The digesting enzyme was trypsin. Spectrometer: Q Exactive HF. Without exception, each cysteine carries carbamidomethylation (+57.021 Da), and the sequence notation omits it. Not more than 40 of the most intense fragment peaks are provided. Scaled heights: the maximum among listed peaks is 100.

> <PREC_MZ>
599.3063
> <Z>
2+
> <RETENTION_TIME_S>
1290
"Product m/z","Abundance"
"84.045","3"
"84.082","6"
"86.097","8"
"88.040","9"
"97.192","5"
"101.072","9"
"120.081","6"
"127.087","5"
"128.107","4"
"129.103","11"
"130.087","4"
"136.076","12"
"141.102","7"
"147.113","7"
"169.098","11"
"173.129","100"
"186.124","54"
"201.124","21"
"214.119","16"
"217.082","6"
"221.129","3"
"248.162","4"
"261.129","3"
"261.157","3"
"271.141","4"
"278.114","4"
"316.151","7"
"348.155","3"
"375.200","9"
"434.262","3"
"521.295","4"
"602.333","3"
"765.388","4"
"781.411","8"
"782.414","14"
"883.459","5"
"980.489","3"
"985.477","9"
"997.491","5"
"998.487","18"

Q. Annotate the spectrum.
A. 147.11 (y1); 248.16 (y2); 434.26 (y4); 521.30 (y5); 781.41 (y7); 997.49 (y9); 201.12 (b2); 316.15 (b3); 129.10 (y1-H2O); 130.09 (y1-NH3); 173.13 (a2); 217.08 (int. DT); 348.16 (int. PYS); 84.08 (imm(K-NH3)); 88.04 (imm(D)); 136.08 (imm(Y))

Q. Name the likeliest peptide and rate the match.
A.
1) TVDTPYSSVTK: very strong

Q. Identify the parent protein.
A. Cuticle protein 67, isoform A (P80231, Locusta migratoria), residues 55 to 65; number of other genes with the same peptide: 1.

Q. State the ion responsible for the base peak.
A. Assignment for m/z 173.129: a2, i.e. the first 2 residues (TV), charge 1+, minus CO.

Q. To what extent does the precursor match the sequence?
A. theoretical_mz=599.3035; error=+4.6 ppm.